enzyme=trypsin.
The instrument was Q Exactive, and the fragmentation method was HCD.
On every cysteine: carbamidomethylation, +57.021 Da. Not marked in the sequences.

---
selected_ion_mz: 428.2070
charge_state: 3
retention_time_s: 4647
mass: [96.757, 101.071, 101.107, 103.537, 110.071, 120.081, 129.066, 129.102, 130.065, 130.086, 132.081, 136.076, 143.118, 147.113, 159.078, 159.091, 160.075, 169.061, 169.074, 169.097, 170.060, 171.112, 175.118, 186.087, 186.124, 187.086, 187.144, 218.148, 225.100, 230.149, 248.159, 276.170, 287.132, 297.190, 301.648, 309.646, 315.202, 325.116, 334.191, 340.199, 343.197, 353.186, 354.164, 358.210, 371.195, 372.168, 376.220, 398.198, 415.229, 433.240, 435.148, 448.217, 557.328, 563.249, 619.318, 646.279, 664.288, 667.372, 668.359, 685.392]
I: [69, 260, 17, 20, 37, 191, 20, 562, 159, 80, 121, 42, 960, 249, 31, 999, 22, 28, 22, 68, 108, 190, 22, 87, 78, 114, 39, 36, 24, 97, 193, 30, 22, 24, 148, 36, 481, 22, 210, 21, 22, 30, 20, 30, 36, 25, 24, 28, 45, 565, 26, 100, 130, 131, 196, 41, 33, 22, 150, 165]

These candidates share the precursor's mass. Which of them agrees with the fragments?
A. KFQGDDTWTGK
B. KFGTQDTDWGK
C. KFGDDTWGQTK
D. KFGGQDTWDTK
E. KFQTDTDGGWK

The answer is KFGDDTWGQTK, option C.

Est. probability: 0.99
Annotation: 147.113 is y1 | 248.159 is y2 | 376.220 is y3 | 433.240 is y4 | 619.318 is y5 | 276.170 is b2 | 448.217 is b4 | 563.249 is b5 | 664.288 is b6 | 129.102 is y1-H2O | 130.086 is y1-NH3 | 230.149 is y2-H2O | 358.210 is y3-H2O | 415.229 is y4-H2O | 301.648 is y5-NH3^2 | 646.279 is b6-H2O | 101.107 is a1 | 186.087 is int(GQ) | 287.132 is int(GQT) | 372.168 is int(WGQ) | 435.148 is int(FGDD) | 101.071 is imm Q | 120.081 is imm F | 159.091 is imm W